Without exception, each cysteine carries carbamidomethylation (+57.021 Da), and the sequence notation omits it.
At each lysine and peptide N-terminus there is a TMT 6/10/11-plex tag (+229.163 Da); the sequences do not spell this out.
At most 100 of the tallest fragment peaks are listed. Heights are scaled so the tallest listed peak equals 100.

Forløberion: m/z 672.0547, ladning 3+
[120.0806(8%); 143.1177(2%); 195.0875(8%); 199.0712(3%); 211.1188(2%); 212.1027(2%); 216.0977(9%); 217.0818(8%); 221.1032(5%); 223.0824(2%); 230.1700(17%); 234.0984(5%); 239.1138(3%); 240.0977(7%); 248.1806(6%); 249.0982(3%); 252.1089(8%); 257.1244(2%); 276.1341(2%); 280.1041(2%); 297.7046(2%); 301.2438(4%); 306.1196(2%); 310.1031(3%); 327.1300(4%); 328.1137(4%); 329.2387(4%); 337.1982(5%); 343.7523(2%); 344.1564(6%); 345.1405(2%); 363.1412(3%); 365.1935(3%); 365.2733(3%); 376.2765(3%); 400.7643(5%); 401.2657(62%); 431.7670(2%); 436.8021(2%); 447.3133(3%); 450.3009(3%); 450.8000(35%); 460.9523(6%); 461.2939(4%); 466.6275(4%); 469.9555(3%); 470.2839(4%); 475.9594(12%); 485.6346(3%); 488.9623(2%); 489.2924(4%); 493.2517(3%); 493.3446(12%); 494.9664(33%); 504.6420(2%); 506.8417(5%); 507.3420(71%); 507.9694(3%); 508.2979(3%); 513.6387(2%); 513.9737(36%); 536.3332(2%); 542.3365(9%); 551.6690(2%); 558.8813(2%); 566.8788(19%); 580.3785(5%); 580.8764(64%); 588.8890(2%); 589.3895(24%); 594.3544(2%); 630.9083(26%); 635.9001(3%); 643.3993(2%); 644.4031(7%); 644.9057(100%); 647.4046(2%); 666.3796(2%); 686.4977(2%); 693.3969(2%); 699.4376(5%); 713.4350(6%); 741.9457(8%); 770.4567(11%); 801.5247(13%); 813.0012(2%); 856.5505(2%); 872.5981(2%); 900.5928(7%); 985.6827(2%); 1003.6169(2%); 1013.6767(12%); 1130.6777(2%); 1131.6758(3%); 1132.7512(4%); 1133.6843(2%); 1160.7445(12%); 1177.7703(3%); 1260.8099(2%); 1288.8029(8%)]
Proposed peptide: VKDVLFQHGGIQQS [confident, 99%]
Chemical formula: C85[13C]8H150N22[15N]2O25; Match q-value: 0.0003; Protein: Phosphopantothenoylcysteine decarboxylase (Ppcdc, A0A8I6A6H7); Protein positions: 248-261; Neutral mass: 2013.142 Da
Fragment annotation: 120.0806 (immonium F), 195.0875 (int. HG), 216.0977 (y2-H2O), 217.0818 (y2-NH3), 230.1700 (cleaved tag), 252.1089 (int. HGG), 257.1244 (int. QQ), 276.1341 (int. FQ), 301.2438 (a1), 329.2387 (b1), 343.7523 (b2++), 344.1564 (y3-H2O), 345.1405 (y3-NH3), 365.1935 (int. HGGI), 401.2657 (b3++), 450.8000 (b4++), 507.3420 (b5++), 580.8764 (b6++), 635.9001 (b7-H2O++), 644.9057 (b7++), 666.3796 (prec-NH3+++), 686.4977 (b2), 713.4350 (b8++), 741.9457 (b9++), 770.4567 (b10++), 801.5247 (b3), 872.5981 (a4), 900.5928 (b4), 985.6827 (a5), 1013.6767 (b5), 1132.7512 (a6), 1160.7445 (b6), 1260.8099 (a7), 1288.8029 (b7)

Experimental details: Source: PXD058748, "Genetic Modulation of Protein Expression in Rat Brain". The sample was obtained from Rattus norvegicus. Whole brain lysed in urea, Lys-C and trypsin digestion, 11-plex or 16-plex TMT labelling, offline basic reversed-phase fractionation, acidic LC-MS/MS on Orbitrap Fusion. Experimental condition: material: whole brain. The peptides result from digestion with trypsin. The spectra come from Orbitrap Fusion, and fragmentation was by HCD.